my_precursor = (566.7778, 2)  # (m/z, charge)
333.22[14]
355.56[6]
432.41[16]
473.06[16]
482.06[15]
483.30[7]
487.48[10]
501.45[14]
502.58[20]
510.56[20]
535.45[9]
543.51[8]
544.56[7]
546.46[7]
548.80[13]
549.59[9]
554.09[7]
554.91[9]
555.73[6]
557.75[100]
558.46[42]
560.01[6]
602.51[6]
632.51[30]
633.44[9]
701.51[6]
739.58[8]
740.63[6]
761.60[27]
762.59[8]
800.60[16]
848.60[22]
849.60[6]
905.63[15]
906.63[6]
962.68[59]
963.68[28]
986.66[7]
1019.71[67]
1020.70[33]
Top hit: IGGGSEAEVGEK (high)
Share of listed intensity explained: 75%
Backbone bonds with an ion: 9 of 11
From protein: Uncharacterized protein (SELMODRAFT_85251, D8R6P6)
Protein positions: 394-405
Order not fixed by the main ion series: A7-E8, G10-E11
Annotated peaks: precursor-H2O^2 at 557.75; y11 at 1019.71; y10 at 962.68; y11+i at 1020.70; y6 at 632.51; y10+i at 963.68; y7 at 761.60; y8 at 848.60; y11^2 at 510.56; b9 at 800.60; y4 at 432.41; y10-H2O^2 at 473.06; y10^2 at 482.06; y9 at 905.63; b6 at 501.45; y3 at 333.22; y6+i at 633.44; y7+i at 762.59; y5-H2O at 543.51; b11 at 986.66; b8 at 701.51; y8+i at 849.60; y9+i at 906.63

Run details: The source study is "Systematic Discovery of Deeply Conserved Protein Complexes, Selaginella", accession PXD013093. Organism(s): Selaginella moellendorffii. The peptides come from proteins digested with trypsin. Instrument | Orbitrap Fusion Lumos. Fragment tolerance: 0.5 m/z.